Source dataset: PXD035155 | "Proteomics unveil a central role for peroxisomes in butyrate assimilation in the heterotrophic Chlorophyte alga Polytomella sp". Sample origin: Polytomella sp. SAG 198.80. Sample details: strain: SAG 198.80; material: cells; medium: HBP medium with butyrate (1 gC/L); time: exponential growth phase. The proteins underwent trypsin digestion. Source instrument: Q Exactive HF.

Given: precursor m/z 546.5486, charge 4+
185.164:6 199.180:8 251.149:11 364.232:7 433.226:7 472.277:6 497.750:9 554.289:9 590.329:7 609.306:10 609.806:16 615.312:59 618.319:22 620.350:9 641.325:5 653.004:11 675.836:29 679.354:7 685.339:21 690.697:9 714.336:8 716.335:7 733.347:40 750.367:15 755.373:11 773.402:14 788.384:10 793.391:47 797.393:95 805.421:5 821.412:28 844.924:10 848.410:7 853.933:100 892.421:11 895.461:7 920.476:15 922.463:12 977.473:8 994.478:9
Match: IILHLKDDQLEYLEERR (confidence 99%)
Modifications: none
Molecular formula: C97H159N27O30
Calculated mass: 2182.1746 Da
Cleavages seen: 11 of 16
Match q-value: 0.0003
Protein match: Histidine kinase/HSP90-like ATPase domain-containing protein (PPAR00522_LOCUS4346, A0A7S0UNZ3)
Fragment assignments:
mz,ion
433.226,y6²⁺
994.478,y7
497.750,y7²⁺
554.289,y8²⁺
618.319,y9²⁺
675.836,y10²⁺
733.347,y11²⁺
797.393,y12²⁺
853.933,y13²⁺
922.463,y14²⁺
615.312,y14³⁺
653.004,y15³⁺
690.697,y16³⁺
848.410,y6-NH3
977.473,y7-NH3
609.306,y9-H2O²⁺
609.806,y9-NH3²⁺
788.384,y12-H2O²⁺
844.924,y13-H2O²⁺
199.180,a2
251.149,int(LH)
364.232,int(ILH)